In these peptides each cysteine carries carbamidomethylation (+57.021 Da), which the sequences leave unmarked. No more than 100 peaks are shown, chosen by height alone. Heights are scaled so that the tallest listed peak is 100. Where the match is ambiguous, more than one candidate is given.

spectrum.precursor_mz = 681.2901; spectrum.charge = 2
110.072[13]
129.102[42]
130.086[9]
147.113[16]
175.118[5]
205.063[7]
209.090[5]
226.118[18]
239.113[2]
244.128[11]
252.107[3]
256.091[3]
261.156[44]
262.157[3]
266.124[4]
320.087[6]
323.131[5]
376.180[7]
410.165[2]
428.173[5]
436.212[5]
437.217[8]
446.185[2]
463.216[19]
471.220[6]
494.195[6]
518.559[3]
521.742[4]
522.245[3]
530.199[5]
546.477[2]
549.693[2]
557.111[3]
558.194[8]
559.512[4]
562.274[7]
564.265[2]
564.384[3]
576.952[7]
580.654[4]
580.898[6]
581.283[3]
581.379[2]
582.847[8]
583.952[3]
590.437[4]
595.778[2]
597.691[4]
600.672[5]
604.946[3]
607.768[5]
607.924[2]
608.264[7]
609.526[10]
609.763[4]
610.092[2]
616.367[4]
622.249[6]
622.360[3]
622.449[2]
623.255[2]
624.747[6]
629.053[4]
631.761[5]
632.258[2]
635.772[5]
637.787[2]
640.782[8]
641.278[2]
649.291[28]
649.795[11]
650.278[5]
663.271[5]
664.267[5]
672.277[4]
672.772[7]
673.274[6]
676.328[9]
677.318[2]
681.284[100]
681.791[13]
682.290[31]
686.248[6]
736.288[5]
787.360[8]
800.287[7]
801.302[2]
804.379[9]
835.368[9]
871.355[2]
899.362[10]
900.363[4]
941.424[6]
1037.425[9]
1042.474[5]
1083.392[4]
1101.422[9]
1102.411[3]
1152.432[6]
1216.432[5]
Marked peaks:
- precursor++, 681.284
- y2, 261.156
- y1-H2O, 129.102
- precursor-CH4SO++, 649.291
- y4, 463.216
- y1, 147.113
- imm. H, 110.072
- precursor++ isotope, 681.791
- precursor-CH4SO++ isotope, 649.795
- y2-NH3, 244.128
- b8, 899.362
- y1-NH3, 130.086
- y6, 676.328
- y7, 804.379
- b8-CH4SO, 835.368
- b10, 1101.422
- b10-CH4SO, 1037.425
- y7-NH3, 787.360
- b5, 558.194
- y3, 376.180
- b7, 800.287
- y5, 562.274
- y11++ isotope, 608.264
- b2, 205.063
- precursor-NH3++, 672.772
- b6-CH4SO, 622.249
- y8, 941.424
- b5-CH4SO, 494.195
- y8++, 471.220
- precursor-NH3++ isotope, 673.274
- b6, 686.248
- b3, 320.087
- y9, 1042.474
- y11++, 607.768
- a5, 530.199
- b10-H2O, 1083.392
- y9++, 521.742
- precursor-H2O++, 672.277
- b8 isotope, 900.363
- y9++ isotope, 522.245
- y2 isotope, 262.157
- b3-CH4SO, 256.091
- y4-NH3, 446.185
- b6-CH4SO isotope, 623.255
Plausible peptides:
  M[Oxidation]GDTHQNVSDNK	very strong, 99%
Monoisotopic mass: 1360.5677 Da
Precursor mass error: -1.5 ppm
Organism: Mus musculus
Neutral mass: 1360.566 Da

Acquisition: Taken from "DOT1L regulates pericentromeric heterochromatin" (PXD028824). The analysed material came from Mus musculus. Sample details: material: embryonic stem cells. Proteolysis: trypsin. Acquisition was done on Q Exactive Plus.